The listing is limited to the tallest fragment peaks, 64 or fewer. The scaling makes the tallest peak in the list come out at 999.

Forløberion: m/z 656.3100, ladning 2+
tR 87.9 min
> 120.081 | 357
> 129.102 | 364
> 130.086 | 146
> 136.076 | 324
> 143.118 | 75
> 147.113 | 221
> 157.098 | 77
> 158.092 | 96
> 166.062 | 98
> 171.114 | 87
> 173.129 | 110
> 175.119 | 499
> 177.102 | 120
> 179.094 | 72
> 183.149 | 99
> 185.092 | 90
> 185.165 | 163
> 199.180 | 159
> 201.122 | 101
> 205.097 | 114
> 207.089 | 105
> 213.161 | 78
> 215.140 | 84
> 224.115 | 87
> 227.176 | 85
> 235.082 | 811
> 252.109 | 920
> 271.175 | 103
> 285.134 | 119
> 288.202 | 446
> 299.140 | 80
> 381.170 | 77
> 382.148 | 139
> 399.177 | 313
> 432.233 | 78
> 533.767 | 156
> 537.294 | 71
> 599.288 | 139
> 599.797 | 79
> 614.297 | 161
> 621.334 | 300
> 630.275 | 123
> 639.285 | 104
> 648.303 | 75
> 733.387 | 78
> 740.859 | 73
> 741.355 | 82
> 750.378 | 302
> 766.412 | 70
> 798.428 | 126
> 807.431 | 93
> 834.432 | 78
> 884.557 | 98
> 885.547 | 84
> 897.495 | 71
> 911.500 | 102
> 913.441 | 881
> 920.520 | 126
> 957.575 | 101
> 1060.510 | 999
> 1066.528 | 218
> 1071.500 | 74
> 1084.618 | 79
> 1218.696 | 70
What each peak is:
* 175.119 = y1 +R
* 288.202 = y2 +I
* 621.334 = y5 +FGE
* 750.378 = y6 +Q[Deamidated]
* 913.441 = y7 +Y
* 1060.510 = y8 +F
* 599.288 = y9^2 +H
* 252.109 = b2 +NH
* 399.177 = b3 +F
* 158.092 = y1-NH3
* 271.175 = y2-NH3
* 235.082 = b2-NH3
* 381.170 = b3-H2O
* 382.148 = b3-NH3
* 224.115 = a2
* 177.102 = internal FG-CO
* 205.097 = internal FG
* 285.134 = internal HF
* 120.081 = immonium F
* 136.076 = immonium Y
Shortlist: {"NHFYQ[Deamidated]FGEIR": "99%"}
PTMs: deamidation on Q5; Molecular formula: C61H82N16O17; Monoisotopic mass: 1310.6044 Da; Precursor mass error: +0.8 ppm; Explained intensity: 60%; Backbone bonds with an ion: 7 of 9; Protein match: Pre-mRNA-splicing factor RBM22 (RBM22, Q9NW64); Position in protein: 250-259; Organism: Homo sapiens; Order not shown by the fragments: F6-E8

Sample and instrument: Sample source (organism): Homo sapiens. The sample: run type: fraction series; strain: HEK293; material: cells; dose: 250 µg peptide; fraction: 05. The digestion used trypsin. Fragmented using HCD.